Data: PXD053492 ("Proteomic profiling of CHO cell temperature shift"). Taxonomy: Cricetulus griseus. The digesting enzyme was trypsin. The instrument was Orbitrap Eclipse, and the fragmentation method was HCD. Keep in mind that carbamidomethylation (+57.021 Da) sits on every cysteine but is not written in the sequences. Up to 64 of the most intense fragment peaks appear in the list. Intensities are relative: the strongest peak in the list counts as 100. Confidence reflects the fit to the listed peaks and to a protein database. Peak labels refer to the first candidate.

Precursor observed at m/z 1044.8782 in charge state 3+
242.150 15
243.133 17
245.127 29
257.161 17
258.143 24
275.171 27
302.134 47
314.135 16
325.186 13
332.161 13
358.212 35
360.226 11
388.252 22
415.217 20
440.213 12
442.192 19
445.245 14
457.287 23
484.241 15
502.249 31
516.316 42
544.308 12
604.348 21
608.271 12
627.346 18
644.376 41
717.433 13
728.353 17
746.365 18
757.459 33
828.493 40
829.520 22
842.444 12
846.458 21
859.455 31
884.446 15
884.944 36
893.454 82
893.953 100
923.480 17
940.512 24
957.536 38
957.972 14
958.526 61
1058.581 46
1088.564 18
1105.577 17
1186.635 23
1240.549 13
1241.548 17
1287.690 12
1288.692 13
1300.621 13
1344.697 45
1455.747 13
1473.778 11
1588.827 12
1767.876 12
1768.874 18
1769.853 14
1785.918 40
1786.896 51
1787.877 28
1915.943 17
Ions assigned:
275.17: y2
388.25: y3
516.32: y4
644.38: y5
757.46: y6
828.49: y7
957.54: y8
1058.58: y9
1186.64: y10
1287.69: y11
1344.70: y12
1785.92: y16
893.45: y16^2
957.97: y17^2
302.13: b3
415.22: b4
502.25: b5
746.37: b7
859.46: b8
958.53: b9
1105.58: b10
257.16: y2-18
258.14: y2-17
627.35: y5-17
1455.75: y13-17
1767.88: y16-18
1768.87: y16-17
884.45: y16-18^2
884.94: y16-17^2
484.24: b5-18
728.35: b7-18
940.51: b9-18
242.15: int LQ
243.13: int EL
245.13: int PF
314.14: int PTD
332.16: int SPF
358.21: int PFI
360.23: int FIV
442.19: int PTDQ
445.25: int LSPF
604.35: int PFIVF
717.43: int PFIVFI
893.95: y16^2 isotope
1288.69: y11 isotope
Hits:
* TAELSPFIVFIEPTDQGTQTEALQQLQK (prob. 90%)
Mods: none
Chemical formula: C140H222N34O47
Monoisotopic mass: 3131.6027 Da
Share of listed intensity explained: 79%
Backbone bonds with an ion: 20 of 27
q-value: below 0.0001
Neutral mass: 3131.613 Da